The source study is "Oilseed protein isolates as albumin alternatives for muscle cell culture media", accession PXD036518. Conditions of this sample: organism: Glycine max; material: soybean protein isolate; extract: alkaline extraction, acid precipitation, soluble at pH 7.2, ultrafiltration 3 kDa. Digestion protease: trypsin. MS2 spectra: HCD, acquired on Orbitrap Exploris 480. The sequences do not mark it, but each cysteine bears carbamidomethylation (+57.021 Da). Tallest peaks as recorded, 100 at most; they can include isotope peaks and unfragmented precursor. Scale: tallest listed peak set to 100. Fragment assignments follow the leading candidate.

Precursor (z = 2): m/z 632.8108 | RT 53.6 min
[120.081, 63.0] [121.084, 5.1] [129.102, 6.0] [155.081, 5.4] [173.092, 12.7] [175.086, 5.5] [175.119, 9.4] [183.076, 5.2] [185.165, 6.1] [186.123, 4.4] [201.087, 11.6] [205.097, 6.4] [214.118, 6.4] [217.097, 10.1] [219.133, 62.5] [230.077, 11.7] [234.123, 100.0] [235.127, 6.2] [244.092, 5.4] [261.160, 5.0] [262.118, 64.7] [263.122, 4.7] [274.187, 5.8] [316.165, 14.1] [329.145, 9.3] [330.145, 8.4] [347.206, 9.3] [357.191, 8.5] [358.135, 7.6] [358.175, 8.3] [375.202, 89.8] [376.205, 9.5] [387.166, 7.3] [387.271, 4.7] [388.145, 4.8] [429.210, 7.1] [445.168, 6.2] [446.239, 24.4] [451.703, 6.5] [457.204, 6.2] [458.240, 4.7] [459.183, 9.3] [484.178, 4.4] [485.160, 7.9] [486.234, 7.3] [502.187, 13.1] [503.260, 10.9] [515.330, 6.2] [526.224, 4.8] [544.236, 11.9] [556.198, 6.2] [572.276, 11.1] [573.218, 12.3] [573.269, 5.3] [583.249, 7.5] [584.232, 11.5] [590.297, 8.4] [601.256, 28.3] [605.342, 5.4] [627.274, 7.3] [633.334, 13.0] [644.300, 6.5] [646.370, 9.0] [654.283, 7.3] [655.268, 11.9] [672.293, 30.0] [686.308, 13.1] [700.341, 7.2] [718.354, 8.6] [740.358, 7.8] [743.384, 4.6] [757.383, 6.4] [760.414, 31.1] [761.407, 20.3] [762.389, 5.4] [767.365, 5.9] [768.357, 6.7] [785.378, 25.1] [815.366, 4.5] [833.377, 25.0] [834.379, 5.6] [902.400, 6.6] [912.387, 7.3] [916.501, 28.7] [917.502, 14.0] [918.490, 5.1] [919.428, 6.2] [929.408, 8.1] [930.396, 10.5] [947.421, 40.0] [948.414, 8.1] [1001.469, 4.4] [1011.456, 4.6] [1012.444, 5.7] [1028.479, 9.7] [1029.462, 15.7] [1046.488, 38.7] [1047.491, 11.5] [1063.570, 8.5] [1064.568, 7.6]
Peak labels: y2 +IS = 219.13, b2 +NF = 262.12, b3 +L = 375.20, b4 +A = 446.24, b5 +G = 503.26, b6 +S = 590.30, b7 +Q = 718.35, b8 +D = 833.38, b9 +N = 947.42, b10 +V = 1046.49, b3-H2O = 357.19, b3-NH3 = 358.18, b4-NH3 = 429.21, b5-NH3 = 486.23, b6-H2O = 572.28, b6-NH3 = 573.27, b7-H2O = 700.34, b8-H2O = 815.37, b9-H2O = 929.41, b9-NH3 = 930.40, b10-H2O = 1028.48, b10-NH3 = 1029.46, a2 = 234.12, a3 = 347.21, a9 = 919.43, internal NV-CO = 186.12, internal NV = 214.12, internal DN = 230.08, internal QD = 244.09, internal FL = 261.16, internal DNV = 329.15, internal QDN = 358.14, internal GSQD = 388.15, internal SQDN = 445.17, internal QDNV = 457.20, imm F = 120.08, imm F iso1 = 121.08, a2 iso1 = 235.13, b2 iso1 = 263.12, b3 iso1 = 376.21, b8 iso1 = 834.38, b10 iso1 = 1047.49
ID: NFLAGSQDNVIS, probability 99%
Modified residues: none
Molecular formula: C54H85N15O20
Error: -2.0 ppm
Cleavages seen: 9 of 11
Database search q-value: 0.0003
Neutral mass: 1263.607 Da
Specificity: one end was not made by the enzyme
Order not fixed by the main ion series: N1-F2, I11-S12